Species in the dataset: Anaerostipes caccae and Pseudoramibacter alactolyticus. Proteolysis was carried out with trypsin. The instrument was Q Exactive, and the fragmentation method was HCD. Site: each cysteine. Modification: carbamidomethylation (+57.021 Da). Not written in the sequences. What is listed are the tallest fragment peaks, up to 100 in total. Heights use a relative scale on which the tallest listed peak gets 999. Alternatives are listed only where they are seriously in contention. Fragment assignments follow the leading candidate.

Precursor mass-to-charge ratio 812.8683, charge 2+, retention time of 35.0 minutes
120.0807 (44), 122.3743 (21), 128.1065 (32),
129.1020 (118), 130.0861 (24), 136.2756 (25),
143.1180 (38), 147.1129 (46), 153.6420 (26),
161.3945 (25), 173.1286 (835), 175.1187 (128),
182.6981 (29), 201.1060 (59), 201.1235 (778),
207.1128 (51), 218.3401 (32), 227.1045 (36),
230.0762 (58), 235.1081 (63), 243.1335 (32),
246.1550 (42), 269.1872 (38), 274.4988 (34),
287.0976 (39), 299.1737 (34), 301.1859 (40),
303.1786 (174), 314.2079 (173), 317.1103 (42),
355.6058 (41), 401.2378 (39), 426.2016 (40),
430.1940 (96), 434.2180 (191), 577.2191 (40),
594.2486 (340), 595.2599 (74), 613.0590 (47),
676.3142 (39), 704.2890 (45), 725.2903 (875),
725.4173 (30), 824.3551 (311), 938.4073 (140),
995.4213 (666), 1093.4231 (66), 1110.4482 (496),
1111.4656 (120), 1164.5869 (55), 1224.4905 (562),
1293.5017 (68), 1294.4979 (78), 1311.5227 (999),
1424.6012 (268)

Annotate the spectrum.
y1 at 175.12, y2 at 246.16, y3 at 303.18, y4 at 434.22, y5 at 594.25, y6 at 725.29, y7 at 824.36, y8 at 938.41, y9 at 995.42, y10 at 1110.45, y11 at 1224.49, y12 at 1311.52, y13 at 1424.60, b2 at 201.12, b3 at 314.21, b4 at 401.24, y5-NH3 at 577.22, y10-NH3 at 1093.42, y12-H2O at 1293.50, y12-NH3 at 1294.50, y13-NH3++ at 704.29, a2 at 173.13, internal-ND at 230.08, internal-NDG at 287.10, internal-SND at 317.11, internal-LSND at 430.19

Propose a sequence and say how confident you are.
SILSNDGNVMCMGAR 99%

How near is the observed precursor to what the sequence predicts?
The calculated m/z is 812.8656, so the error is +3.3 ppm.

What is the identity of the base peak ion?
m/z 1311.5227, ion y12, the last 12 residues (SNDGNVMCMGAR), charge 1+.

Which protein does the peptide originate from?
Ribose-5-phosphate isomerase B (rpiB, B0MG79, Anaerostipes caccae), residues 95 to 109.

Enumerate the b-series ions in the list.
b2, b3 and b4.